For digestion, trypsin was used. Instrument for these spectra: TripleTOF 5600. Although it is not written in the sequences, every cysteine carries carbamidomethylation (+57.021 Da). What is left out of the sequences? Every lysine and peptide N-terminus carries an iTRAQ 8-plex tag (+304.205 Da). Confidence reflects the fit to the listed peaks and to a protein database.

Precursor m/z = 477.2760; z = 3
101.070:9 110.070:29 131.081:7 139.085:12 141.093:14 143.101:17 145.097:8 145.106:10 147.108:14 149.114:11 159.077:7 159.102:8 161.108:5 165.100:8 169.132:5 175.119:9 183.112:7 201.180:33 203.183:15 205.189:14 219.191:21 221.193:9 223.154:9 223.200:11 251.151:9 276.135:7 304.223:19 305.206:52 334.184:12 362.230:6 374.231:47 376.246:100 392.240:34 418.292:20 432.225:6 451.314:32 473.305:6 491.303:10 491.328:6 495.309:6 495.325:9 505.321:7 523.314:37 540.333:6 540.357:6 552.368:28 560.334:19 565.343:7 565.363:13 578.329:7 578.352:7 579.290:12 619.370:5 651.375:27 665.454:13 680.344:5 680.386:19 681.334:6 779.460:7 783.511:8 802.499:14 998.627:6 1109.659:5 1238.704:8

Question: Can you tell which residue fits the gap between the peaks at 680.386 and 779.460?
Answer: Difference 99.074, in line with valine (V) (residue mass 99.068).

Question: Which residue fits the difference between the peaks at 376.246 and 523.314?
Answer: Difference 147.068, in line with phenylalanine (F) (residue mass 147.068).

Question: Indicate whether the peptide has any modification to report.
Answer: No reportable modification.

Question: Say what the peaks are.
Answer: 451.314 y1, 565.363 y2, 680.386 y3, 779.460 y4, 376.246 b1, 523.314 b2, 651.375 b3, 495.325 a2, 101.070 imm(Q)

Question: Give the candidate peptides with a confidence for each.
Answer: AFQVDNK, secure